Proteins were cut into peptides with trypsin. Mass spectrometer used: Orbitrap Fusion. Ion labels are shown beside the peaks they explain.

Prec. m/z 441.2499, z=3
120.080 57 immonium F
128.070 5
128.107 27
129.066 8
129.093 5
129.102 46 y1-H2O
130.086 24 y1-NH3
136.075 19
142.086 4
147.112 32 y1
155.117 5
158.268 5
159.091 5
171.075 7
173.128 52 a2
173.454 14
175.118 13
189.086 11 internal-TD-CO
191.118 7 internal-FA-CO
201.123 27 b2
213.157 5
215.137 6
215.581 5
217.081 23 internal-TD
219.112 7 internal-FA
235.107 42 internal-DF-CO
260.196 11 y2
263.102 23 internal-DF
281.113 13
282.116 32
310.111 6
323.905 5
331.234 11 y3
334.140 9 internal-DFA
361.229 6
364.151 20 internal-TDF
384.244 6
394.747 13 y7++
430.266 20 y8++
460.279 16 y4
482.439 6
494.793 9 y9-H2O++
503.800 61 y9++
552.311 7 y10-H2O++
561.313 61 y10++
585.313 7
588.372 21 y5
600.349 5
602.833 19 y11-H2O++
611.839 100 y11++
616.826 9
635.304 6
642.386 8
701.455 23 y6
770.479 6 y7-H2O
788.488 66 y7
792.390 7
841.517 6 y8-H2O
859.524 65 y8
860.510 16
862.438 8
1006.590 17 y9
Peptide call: VTDFASLKEALK
Estimated probability: 99%
Modifications: none; Molecular formula: C60H100N14O19; Calculated monoisotopic mass: 1320.7289 Da; Precursor mass error: -0.8 ppm; Intensity explained: 77%; Backbone bonds with an ion: 11 of 11; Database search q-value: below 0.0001; Protein: Uronate isomerase (uxaC, A0ABV1D751); Protein positions: 211-222